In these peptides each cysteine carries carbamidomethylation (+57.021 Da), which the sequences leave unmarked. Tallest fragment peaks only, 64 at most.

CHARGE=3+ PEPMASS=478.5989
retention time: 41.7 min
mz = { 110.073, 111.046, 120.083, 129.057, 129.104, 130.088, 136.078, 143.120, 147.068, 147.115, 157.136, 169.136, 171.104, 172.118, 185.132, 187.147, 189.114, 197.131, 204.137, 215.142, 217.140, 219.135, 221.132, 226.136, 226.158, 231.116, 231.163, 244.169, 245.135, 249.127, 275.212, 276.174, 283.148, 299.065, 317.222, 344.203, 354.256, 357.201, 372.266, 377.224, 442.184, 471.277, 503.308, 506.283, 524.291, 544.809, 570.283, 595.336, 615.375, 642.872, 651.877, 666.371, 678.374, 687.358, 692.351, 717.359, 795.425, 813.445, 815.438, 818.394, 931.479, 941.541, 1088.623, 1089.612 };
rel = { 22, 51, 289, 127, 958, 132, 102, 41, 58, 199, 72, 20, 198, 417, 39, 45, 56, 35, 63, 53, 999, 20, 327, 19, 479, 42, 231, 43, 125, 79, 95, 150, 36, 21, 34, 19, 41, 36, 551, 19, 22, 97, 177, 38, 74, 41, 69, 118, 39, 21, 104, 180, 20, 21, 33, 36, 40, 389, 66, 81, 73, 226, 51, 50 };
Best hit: MLTFKFYMPKK
Confidence: secure
Modified residues: none; Molecular formula: C70H108N14O14S2; Calculated mass: 1432.7611 Da; Precursor error: +9.6 ppm; Explained intensity: 75%; Bond coverage: 10 of 10; Protein: Interleukin-2 (IL2, P60568); Protein positions: 59-69
Ions assigned: y1 147.115; y2 275.212; y3 372.266; y4 503.308; y5 666.371; y6 813.445; y7 941.541; y7++ 471.277; y8++ 544.809; y9++ 595.336; y10++ 651.877; b2 245.135; y1-H2O 129.104; y1-NH3 130.088; y3-H2O 354.256; y10-H2O++ 642.872; a2 217.140; int. LT-CO 187.147; int. LT-H2O 197.131; int. LT 215.142; int. TF-CO 221.132; int. PK 226.158; int. TF-H2O 231.116; int. TF 249.127; int. FK 276.174; int. MPK 357.201; int. TFK 377.224; int. FYM 442.184; int. TFKF 524.291; int. KFYM 570.283; imm(F) 120.083; imm(Y) 136.078

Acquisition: In terms of species, the sample is from Homo sapiens. Protease: trypsin. Peptide fragmentation: HCD.